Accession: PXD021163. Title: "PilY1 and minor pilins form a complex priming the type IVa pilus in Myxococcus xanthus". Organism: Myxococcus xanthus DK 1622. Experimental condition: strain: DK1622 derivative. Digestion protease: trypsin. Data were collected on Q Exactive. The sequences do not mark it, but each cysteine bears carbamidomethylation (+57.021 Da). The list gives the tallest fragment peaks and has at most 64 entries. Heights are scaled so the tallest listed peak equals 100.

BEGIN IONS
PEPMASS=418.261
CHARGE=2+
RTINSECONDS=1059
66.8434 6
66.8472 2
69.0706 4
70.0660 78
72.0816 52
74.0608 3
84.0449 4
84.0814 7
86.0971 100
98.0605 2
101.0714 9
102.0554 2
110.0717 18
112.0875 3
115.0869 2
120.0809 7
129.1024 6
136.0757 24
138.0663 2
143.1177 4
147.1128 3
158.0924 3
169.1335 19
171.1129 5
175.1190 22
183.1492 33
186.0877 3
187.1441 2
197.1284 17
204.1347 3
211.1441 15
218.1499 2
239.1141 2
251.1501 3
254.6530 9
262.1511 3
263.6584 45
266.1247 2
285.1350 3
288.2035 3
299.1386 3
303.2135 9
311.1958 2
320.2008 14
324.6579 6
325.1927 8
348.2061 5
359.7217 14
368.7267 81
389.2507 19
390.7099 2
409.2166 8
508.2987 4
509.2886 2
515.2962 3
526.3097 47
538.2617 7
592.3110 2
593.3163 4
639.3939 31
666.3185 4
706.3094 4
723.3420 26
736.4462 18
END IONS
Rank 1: VPLHTLR
ID confidence: confident
Mods: none
Theoretical neutral mass: 834.5076 Da
Matched intensity: 77%
Cleavages seen: 6 of 6
Source protein: Small ribosomal subunit protein uS3 (rpsC, Q1D769)
Protein's organism: Myxococcus xanthus
Precursor neutral mass: 834.507 Da
Peak assignments: y1 175.1190; y2 288.2035; y3 389.2507; y4 526.3097; y4^2+ 263.6584; y5 639.3939; y5^2+ 320.2008; y6 736.4462; y6^2+ 368.7267; b2 197.1284; y1-NH3 158.0924; y4-H2O 508.2987; y4-NH3 509.2886; y4-H2O^2+ 254.6530; y5-H2O^2+ 311.1958; y6-H2O^2+ 359.7217; a2 169.1335; int. PL-CO 183.1492; int. PL 211.1441; int. HT 239.1141; int. LH 251.1501; immonium P 70.0660; immonium V 72.0816; immonium T 74.0608; immonium L/I 86.0971; immonium H 110.0717; immonium R-NH3 112.0875
Likely co-fragmented peptide: IGQEFSR (2+), giving b2 171.1129; y2 262.1511; y3 409.2166; y4 538.2617; y5 666.3185; y6 723.3420